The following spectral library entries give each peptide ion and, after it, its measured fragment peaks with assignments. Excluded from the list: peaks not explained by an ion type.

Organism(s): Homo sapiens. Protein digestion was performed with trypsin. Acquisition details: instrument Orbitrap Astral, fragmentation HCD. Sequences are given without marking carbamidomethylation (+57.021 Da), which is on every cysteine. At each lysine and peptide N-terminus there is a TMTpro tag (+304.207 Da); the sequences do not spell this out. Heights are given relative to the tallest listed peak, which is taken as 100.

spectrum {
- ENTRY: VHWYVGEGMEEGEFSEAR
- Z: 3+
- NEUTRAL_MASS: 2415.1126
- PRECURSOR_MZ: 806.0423
Peak m/z  Abundance  Annotation
110.0710  9  imm H
136.0754  8  imm Y
158.0919  4  y(1)-NH3
159.0912  100  imm W
175.1182  8  y(1)
229.1287  3  y(2)-NH3
244.0921  3  int(GEG)
246.1538  8  y(2)
271.1741  12  b(2)++
305.1520  4  y(5)++
364.2125  48  b(3)++
375.1323  4  int(GEGM)
376.2861  4  a(1)
404.2819  27  b(1)
445.2017  4  y(4)-NH3
445.7432  16  b(4)++
495.2790  9  b(5)++
513.3505  8  a(2)
523.7866  3  b(6)++
541.3409  85  b(2)
586.2740  3  int(HWYV)
609.3048  6  y(5)
699.4245  7  a(3)
727.4221  6  b(3)
795.3579  18  y(7)
890.4872  8  b(4)
906.3867  3  y(8)-H2O
924.4043  13  y(8)
1053.4508  10  y(9)
1121.5226  3  b(17)++
1184.4912  3  y(10)
1232.6388  3  b(8)
1241.5103  20  y(11)
1352.5625  5  y(12)-H2O
1427.5709  22  y(13)
1689.7218  6  y(15)
}
Assignment confidence: firm

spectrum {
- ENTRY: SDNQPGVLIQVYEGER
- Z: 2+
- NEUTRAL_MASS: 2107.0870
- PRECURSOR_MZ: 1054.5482
Peak m/z  Abundance  Annotation
136.0759  34  imm Y
175.1180  34  y(1)
305.2124  18  intact tag
361.1826  98  y(3)
490.2223  17  y(4)
507.2748  27  b(2)
653.2852  19  y(5)
734.3343  30  y(6)-H2O
749.3712  100  b(4)
880.4141  67  y(7)
993.4941  90  y(8)
1002.5077  33  b(7)
1106.5870  52  y(9)
1205.6530  32  y(10)
1359.7250  98  y(12)
1601.8230  46  y(14)
}
Assignment confidence: firm

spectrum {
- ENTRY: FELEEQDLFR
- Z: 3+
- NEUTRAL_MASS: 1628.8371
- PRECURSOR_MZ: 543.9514
Peak m/z  Abundance  Annotation
120.0801  86  imm F
305.1629  42  y(2)-NH3
322.1849  47  y(2)
435.2704  100  y(3)
452.2871  52  b(1)
533.2690  25  y(4)-NH3
550.2952  66  y(4)
581.3309  77  b(2)
952.4911  42  b(5)
1049.5137  33  y(8)
}
Assignment confidence: firm

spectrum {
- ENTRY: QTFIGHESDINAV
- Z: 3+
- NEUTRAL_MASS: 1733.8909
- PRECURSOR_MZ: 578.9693
Peak m/z  Abundance  Annotation
110.0712  62  imm H
118.0861  49  y(1)
120.0806  36  imm F
158.0917  8  int(NA-CO)
167.0927  13  int(GH-CO)
186.0869  8  int(NA)
189.1232  21  y(2)
195.0863  11  int(GH)
267.1066  16  int(HE)
305.2148  8  intact tag
433.2713  15  b(1)
469.1672  21  int(HESD)
494.7787  35  b(6)++
534.3179  23  b(2)
550.2931  11  b(7)-H2O++
559.3030  23  b(7)++
559.8010  25  b(7)++ M+1
573.3000  19  prec-NH3+++
602.8132  13  b(8)++
651.3234  19  b(9)-H2O++
651.8231  20  y(12)++
653.3933  13  a(3)
660.3295  100  b(9)++
681.3907  28  b(3)
716.8694  12  b(10)++
766.4780  6  a(4)
773.8917  28  b(11)++
794.4760  27  b(4)
809.4114  22  b(12)++
851.4915  38  b(5)
}
Assignment confidence: firm